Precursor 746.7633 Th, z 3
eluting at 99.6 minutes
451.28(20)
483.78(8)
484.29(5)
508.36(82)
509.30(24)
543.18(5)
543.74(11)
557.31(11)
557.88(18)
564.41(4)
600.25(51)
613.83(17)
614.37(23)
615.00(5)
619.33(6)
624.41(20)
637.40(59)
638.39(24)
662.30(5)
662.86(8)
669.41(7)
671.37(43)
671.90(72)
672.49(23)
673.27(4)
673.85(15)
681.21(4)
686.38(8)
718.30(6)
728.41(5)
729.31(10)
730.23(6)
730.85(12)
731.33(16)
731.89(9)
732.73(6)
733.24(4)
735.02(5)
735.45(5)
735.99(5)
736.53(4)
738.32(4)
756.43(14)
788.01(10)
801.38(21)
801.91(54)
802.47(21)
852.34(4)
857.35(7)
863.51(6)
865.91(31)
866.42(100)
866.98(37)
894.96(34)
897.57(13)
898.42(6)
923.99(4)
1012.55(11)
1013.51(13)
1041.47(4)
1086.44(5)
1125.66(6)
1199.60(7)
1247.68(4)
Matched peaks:
y1 +K(+304.21) 451.28
y2 +G 508.36
y3 +E 637.40
y5 +FL 897.57
y6 +D 1012.55
y7 +L 1125.66
b3 +(+304.21)-LNH 669.41
b4 +S 756.43
b6^2+ +PL 483.78
b7^2+ +F 557.31
b8^2+ +L 613.83
b9^2+ +D 671.37
b11^2+ +FL 801.91
b12^2+ +E 866.42
b13^2+ +G 894.96
y3-H2O 619.33
b10-H2O^2+ 735.99
a4 728.41
b9-NH3^2+ or b9-H2O^2+ 662.86
y2 iso1 509.30
y3 iso1 638.39
y5 iso1 898.42
Best hit: (+304.21)-LNHSPLFLDFLEGK(+304.21)
Confidence: 99%
Close rivals: -
PTMs: a TMTpro tag on the N-terminus and a TMTpro tag on K14 | Theoretical neutral mass: 2237.2705 Da | Error: -1.1 ppm | Share of listed intensity explained: 51% | Bond coverage: 9 of 13 | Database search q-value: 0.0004 | Residues whose order the peaks leave open: L1-H3, P5-L6, F10-L11

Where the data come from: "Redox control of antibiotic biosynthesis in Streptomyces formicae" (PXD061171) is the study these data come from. Organism(s): Streptomyces formicae. Sample conditions: material: whole-cell biomass; medium: SFM agar; time: 5 days growth. Digested with trypsin. Measured on Orbitrap Eclipse (CID). Fragment m/z values are accurate only to about 0.5.